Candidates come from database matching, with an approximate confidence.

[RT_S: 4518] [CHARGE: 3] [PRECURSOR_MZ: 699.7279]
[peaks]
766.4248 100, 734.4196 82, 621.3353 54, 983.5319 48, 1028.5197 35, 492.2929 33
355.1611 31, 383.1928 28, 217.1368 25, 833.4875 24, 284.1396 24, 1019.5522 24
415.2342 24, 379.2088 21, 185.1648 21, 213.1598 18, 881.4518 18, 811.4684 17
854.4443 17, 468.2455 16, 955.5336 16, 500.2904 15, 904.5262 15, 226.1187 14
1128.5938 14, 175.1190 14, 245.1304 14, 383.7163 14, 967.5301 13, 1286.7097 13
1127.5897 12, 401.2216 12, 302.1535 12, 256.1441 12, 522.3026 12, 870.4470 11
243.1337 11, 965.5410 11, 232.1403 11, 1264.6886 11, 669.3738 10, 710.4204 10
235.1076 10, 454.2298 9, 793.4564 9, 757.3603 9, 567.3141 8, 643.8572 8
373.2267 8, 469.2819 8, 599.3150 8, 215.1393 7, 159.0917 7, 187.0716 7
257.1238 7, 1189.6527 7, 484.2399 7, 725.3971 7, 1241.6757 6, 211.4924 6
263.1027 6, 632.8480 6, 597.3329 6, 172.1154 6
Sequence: LVAGQLQTPGIDAVLELFGR
How sure: almost certain
Competing matches: none
PTMs: none; Molecular formula: C95H157N25O28; Calculated mass: 2096.1630 Da; Share of listed intensity explained: 44%; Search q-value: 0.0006; Species: Cupriavidus necator; Measured neutral mass: 2096.162 Da; Termini: one end was not made by the enzyme; Residues whose order the peaks leave open: L1-V2, A3-Q5, L6-Q7
Fragment ions: y1 175.1190 | a2 185.1648 | internal DA 187.0716 | b2 213.1598 | internal LE-CO 215.1393 | y2 232.1403 | internal LE 243.1337 | internal AGQ 257.1238 | y3 379.2088 | internal PGID 383.1928 | internal PGIDA 454.2298 | b5 469.2819 | y4 492.2929 | y5 621.3353 | y12++ 643.8572 | b7 710.4204 | y6 734.4196 | b8-H2O 793.4564 | b8 811.4684 | y7 833.4875 | y8 904.5262 | b10 965.5410 | y9 1019.5522 | y11 1189.6527 | b13 1264.6886 | y12 1286.7097

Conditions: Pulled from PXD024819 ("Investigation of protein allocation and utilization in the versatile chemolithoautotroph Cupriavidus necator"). The sample analysed here came from Cupriavidus necator H16. Experimental condition: strain: H16 (DSM 428); genome: GCA_000009285.2; material: whole cells; setting: chemostat steady state; medium: minimal medium, ammonium limitation (fructose carbon source); dilution rate: 0.25 per hour. Digestion of the proteins employed trypsin. Acquisition: HCD on Q Exactive HF.